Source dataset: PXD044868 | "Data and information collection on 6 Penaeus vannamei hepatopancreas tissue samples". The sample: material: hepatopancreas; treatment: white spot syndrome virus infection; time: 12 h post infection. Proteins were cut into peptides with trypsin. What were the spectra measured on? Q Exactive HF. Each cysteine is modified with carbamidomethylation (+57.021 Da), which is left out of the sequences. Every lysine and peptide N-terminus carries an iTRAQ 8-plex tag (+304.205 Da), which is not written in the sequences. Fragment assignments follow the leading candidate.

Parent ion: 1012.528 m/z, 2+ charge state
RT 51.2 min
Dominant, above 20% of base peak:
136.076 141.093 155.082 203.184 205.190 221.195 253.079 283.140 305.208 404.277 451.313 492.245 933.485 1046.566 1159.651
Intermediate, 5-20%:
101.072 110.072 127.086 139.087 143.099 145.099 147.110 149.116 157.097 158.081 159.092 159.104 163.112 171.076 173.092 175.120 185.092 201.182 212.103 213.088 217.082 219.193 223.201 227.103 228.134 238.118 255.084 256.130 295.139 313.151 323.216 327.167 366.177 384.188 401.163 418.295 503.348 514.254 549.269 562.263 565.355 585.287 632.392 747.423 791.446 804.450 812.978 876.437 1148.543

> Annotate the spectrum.
- 101.07: imm. Q
- 212.10: int GPG
- 238.12: int PGT-H2O
- 256.13: int PGT
- 283.14: int QGP
- 313.15: int GPGT
- 327.17: int PGTA
- 401.16: int VEDG
- 404.28: b1
- 492.25: y5
- 503.35: b2
- 549.27: y6
- 632.39: b3
- 747.42: b4
- 804.45: b5
- 933.49: b6
- 1046.57: b7
- 1159.65: b8

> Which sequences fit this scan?
VVEDGELITSQGPGTAF (prob. 99%)

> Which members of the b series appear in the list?
b1, b2, b3, b4, b5, b6, b7 and b8.

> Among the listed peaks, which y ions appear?
y5 and y6.